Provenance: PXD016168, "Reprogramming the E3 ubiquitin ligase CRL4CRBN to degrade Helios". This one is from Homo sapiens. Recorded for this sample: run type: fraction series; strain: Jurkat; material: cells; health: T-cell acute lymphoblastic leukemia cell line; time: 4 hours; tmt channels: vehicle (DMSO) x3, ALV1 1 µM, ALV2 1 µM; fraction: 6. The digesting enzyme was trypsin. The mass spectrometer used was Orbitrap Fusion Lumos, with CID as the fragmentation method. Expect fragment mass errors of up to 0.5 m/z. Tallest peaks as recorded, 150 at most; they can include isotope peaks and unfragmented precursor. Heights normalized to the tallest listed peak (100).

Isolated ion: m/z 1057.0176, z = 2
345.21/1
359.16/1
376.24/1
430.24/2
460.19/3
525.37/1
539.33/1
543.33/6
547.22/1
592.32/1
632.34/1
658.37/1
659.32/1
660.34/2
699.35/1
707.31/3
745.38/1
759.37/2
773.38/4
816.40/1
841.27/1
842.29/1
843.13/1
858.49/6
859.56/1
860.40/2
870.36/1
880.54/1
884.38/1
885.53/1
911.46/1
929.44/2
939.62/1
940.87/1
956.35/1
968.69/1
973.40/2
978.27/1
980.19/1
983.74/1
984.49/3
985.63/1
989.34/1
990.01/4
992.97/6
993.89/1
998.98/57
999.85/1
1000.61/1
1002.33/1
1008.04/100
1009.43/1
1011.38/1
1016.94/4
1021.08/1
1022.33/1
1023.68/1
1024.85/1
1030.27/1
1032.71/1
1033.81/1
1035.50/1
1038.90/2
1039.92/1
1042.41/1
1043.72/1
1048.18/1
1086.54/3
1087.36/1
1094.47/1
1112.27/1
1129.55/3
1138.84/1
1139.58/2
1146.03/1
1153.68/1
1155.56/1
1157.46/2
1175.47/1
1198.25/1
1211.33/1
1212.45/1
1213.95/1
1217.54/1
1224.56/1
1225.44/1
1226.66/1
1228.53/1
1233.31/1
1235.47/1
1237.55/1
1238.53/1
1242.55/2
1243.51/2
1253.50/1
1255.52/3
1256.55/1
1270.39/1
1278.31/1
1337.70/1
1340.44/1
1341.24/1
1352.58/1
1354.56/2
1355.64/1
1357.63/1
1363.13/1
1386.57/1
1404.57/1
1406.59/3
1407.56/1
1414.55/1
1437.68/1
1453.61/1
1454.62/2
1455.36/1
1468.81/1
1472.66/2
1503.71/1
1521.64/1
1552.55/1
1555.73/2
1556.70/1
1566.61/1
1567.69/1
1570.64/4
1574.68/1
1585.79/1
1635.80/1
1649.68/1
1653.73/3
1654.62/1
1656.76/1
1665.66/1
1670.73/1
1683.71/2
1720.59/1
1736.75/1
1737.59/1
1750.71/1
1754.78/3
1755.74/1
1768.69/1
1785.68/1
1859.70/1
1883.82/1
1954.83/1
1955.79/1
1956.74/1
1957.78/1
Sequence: [+229.1629]-YAQDYNPFWC[+57.0215]YK[+229.1629]
Confidence: 90%
Modified residues: a TMT 6/10/11-plex tag on the N-terminus, carbamidomethylation on C10 and a TMT 6/10/11-plex tag on K12
Chemical formula: C95[13C]8H139N19[15N]2O25S
Calculated mass: 2112.0181 Da
Matched intensity: 4%
Cleavages seen: 2 of 11
Taxon: Homo sapiens
Observed mass: 2112.021 Da
Peak assignments: 707.31 b4 | 984.49 b6 | 985.63 b6 isotope | 1129.55 y6 | 1406.59 y8 | 1407.56 y8 isotope